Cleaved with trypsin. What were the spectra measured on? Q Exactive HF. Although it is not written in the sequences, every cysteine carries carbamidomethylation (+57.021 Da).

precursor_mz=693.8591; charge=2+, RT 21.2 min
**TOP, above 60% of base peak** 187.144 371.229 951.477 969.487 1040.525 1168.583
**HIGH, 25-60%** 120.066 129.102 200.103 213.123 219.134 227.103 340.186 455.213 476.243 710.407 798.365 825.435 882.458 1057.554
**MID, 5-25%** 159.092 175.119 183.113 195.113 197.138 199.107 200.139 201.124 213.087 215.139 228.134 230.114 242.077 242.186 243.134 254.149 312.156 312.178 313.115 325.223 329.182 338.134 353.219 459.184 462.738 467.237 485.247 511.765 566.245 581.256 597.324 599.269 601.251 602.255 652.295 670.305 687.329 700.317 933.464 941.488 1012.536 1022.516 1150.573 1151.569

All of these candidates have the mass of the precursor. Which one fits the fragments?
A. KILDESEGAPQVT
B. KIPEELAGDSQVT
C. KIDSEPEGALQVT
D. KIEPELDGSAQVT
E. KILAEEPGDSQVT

Option D.

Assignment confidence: 99%
Matched peaks:
b11	1168.583
b3	371.229
b10	1040.525
b9	969.487
b9-H2O	951.477
y2	219.134
internal-PELD	455.213
internal-AQ	200.103
y1	120.066
b6	710.407
internal-EP	227.103
b7	825.435
b8	882.458
internal-IEP	340.186
b9-H2O(2+)	476.243
b3-H2O	353.219
b5	597.324
internal-IE-CO	215.139
y2-H2O	201.124
b11-H2O isotope	1151.569
b11-H2O	1150.573
internal-QV-CO	200.139
b10-H2O	1022.516
y3-H2O	329.182
internal-PELDGS	599.269
b9(2+)	485.247
a10	1012.536
b2	242.186
internal-IE	243.134
internal-QV	228.134
b10-H2O(2+)	511.765
internal-EP-CO	199.107
a9	941.488